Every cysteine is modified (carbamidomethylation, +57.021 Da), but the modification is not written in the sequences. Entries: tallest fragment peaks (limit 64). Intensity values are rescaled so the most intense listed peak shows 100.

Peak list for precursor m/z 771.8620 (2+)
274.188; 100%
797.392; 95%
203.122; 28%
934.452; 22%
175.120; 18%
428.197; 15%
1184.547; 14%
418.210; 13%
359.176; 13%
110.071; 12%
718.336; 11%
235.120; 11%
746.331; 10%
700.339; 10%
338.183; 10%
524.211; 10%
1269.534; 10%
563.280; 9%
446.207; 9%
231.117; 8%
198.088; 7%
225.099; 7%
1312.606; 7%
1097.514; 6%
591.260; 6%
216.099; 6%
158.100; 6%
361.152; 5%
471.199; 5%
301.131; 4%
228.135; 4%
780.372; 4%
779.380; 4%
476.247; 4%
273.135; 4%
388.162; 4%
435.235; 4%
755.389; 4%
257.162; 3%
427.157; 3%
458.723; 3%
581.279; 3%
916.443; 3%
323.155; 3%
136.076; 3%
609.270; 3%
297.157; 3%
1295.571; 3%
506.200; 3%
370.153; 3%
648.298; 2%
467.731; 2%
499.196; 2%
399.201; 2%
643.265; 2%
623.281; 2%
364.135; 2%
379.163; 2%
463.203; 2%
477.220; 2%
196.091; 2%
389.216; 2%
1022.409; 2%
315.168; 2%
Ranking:
- MVQSYHPHSSDVR	very strong, 99%
Precursor error: +3.2 ppm
Share of listed intensity explained: 92%
Species: Homo sapiens
Order not shown by the fragments: M1-V2
Assigned peaks:
274.188; 100% y2
797.392; 95% y7
203.122; 28% a2
934.452; 22% y8
175.120; 18% y1
428.197; 15% b4-H2O
1184.547; 14% y10
418.210; 13% a4
359.176; 13% b3
110.071; 12% imm(H)
718.336; 11% a6
235.120; 11% internal HP
746.331; 10% b6
700.339; 10% y6
338.183; 10% ?
524.211; 10% internal PHSSD
1269.534; 10% b11
563.280; 9% y5
446.207; 9% b4
231.117; 8% b2
198.088; 7% internal QS-H2O
225.099; 7% internal HS
1312.606; 7% y11
1097.514; 6% y9
591.260; 6% b5-H2O
216.099; 6% internal QS
158.100; 6% ?
361.152; 5% internal QSY-H2O
471.199; 5% ?
301.131; 4% internal YH
228.135; 4% internal VQ
780.372; 4% y7-NH3
779.380; 4% y7-H2O
476.247; 4% y4
273.135; 4% internal YH-CO
388.162; 4% internal SYH
435.235; 4% ?
755.389; 4% ?
257.162; 3% y2-NH3
427.157; 3% internal HSSD
458.723; 3% y8-H2O++
581.279; 3% a5
916.443; 3% y8-H2O
323.155; 3% ?
136.076; 3% imm(Y)
609.270; 3% b5
297.157; 3% internal VQS-H2O
1295.571; 3% y11-NH3
506.200; 3% ?
370.153; 3% internal SYH-H2O
648.298; 2% y11-NH3++
467.731; 2% y8++
499.196; 2% ?
399.201; 2% y7++
643.265; 2% ?
623.281; 2% internal PHSSDV
364.135; 2% ?
379.163; 2% internal QSY
463.203; 2% ?
477.220; 2% ?
196.091; 2% ?
389.216; 2% y3
1022.409; 2% ?
315.168; 2% internal VQS

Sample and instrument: Taxon: Homo sapiens. Sample details: clinical group: histologically normal; time: adult; material: frontal cortex; extract: basic reversed-phase peptide fractionation; method: basic reversed-phase fractionation, LTQ Orbitrap Elite; fraction: 24. Cleaved with trypsin. The spectra were recorded with HCD fragmentation.